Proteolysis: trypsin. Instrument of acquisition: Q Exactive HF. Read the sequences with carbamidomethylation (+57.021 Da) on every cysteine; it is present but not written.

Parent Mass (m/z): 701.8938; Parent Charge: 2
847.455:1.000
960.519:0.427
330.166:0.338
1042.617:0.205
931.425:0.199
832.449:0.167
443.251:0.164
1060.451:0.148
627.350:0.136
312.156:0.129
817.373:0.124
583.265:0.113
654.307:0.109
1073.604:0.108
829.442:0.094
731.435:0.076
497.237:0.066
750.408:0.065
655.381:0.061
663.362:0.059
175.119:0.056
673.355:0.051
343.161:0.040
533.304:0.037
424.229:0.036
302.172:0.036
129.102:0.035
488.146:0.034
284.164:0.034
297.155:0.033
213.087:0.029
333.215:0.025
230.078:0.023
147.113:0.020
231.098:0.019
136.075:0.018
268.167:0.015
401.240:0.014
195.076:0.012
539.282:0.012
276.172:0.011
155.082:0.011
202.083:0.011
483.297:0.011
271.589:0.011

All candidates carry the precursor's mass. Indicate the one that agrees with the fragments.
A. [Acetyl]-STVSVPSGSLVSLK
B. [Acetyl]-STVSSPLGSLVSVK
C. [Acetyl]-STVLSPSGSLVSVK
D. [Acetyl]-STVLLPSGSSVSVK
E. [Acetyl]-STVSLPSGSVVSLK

Selected: D, [Acetyl]-STVLLPSGSSVSVK. Matched fragment ions of the b and y series: 4 for A, 5 for B, 7 for C, 11 for D and 4 for E.

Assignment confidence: 0.99
Ion assignments: 129.102 y1-H2O, 147.113 y1, 213.087 b2-H2O, 231.098 b2, 302.172 a3, 312.156 b3-H2O, 330.166 b3, 333.215 y3, 424.229 y9²⁺, 443.251 b4, 663.362 y7, 750.408 y8, 829.442 y9-H2O, 847.455 y9, 960.519 y10, 1073.604 y11